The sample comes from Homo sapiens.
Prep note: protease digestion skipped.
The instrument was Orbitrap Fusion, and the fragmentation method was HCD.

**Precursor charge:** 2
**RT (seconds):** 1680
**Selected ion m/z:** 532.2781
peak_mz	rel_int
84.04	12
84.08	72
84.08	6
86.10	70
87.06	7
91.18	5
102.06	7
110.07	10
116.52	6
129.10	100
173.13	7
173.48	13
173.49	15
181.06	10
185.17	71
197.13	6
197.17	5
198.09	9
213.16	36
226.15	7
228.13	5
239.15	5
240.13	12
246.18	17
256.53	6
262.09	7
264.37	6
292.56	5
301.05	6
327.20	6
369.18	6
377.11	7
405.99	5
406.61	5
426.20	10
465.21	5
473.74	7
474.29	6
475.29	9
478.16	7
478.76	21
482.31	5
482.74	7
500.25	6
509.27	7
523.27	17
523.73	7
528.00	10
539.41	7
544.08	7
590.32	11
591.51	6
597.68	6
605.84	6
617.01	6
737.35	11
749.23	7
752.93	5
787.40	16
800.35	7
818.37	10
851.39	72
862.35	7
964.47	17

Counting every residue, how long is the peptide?
9 amino acid residues.

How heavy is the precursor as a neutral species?
Take the m/z, subtract 1.00728, multiply what remains by 2, and you get 1062.542 Da.

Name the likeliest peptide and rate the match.
  VLNM(ox)DTQKV (very strong, 99%)

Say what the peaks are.
m/z 246.18: y2
m/z 475.29: y4
m/z 590.32: y5
m/z 737.35: y6
m/z 369.18: y6 2+
m/z 851.39: y7
m/z 426.20: y7 2+
m/z 964.47: y8
m/z 482.74: y8 2+
m/z 213.16: b2
m/z 327.20: b3
m/z 818.37: b7
m/z 473.74: b8 2+
m/z 787.40: y7-CH4SO
m/z 185.17: a2
m/z 523.27: parent-H2O 2+
m/z 228.13: internal LN
m/z 262.09: internal NM(ox)
m/z 377.11: internal NM(ox)D
m/z 478.16: internal NM(ox)DT
m/z 84.04: immonium Q-NH3
m/z 84.08: immonium K-NH3
m/z 86.10: immonium L/I
m/z 87.06: immonium N

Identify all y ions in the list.
y2, y4, y5, y6, y7 and y8.